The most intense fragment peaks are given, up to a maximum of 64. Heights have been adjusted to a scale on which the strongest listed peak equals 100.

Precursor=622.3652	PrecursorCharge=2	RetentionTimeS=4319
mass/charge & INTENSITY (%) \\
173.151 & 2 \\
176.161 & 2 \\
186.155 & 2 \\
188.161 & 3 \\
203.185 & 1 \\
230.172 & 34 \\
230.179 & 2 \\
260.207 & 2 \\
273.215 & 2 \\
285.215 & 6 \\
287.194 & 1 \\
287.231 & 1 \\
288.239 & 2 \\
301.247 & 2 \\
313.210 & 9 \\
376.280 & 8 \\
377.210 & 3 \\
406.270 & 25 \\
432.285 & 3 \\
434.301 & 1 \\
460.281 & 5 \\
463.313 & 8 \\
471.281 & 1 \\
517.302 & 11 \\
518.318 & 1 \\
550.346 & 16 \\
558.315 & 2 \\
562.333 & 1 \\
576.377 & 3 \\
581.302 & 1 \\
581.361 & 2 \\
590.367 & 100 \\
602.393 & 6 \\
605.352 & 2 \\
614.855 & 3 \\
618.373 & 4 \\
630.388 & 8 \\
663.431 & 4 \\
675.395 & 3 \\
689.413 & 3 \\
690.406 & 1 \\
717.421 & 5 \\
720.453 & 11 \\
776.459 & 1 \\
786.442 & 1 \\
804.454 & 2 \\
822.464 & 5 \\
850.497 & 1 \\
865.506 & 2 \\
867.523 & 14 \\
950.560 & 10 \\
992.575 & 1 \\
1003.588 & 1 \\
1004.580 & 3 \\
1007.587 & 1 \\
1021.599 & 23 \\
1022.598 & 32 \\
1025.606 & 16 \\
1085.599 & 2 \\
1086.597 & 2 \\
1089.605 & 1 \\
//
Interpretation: (tmt)-M(ox)FGISSK(tmt)
Match confidence: 99%
Modifications: a TMT 6/10/11-plex tag on the N-terminus, oxidation on M1 and a TMT 6/10/11-plex tag on K7 | Molecular formula: C50[13C]8H96N10[15N]2O15S | Precursor error: +8.9 ppm | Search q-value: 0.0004 | Stretches of unproven order: none
Fragment assignments:
mz,ion
590.367,p-CH4SO^2
230.172,tag ion
550.346,y3
867.523,y6
720.453,y5
517.302,b3-CH4SO
463.313,y2
376.280,y1
630.388,b4-CH4SO
460.281,b2-CH4SO
717.421,b5-CH4SO
663.431,y4
377.210,b1
804.454,b6-CH4SO
581.302,b3
850.497,y6-NH3

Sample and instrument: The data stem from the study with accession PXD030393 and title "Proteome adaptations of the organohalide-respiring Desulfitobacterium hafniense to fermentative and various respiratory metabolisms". Source species: Desulfitobacterium hafniense DCB-2. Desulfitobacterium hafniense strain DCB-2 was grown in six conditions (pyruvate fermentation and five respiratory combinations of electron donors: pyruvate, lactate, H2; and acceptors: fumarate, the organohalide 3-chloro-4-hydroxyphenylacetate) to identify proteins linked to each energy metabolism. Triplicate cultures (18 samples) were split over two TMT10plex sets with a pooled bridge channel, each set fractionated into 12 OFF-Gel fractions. Recorded for this sample: strain: DCB-2; material: cells; extract: OFF-Gel peptide fraction; fraction: 12. Protease used: trypsin. Instrument = Orbitrap Fusion Lumos; fragmentation = HCD.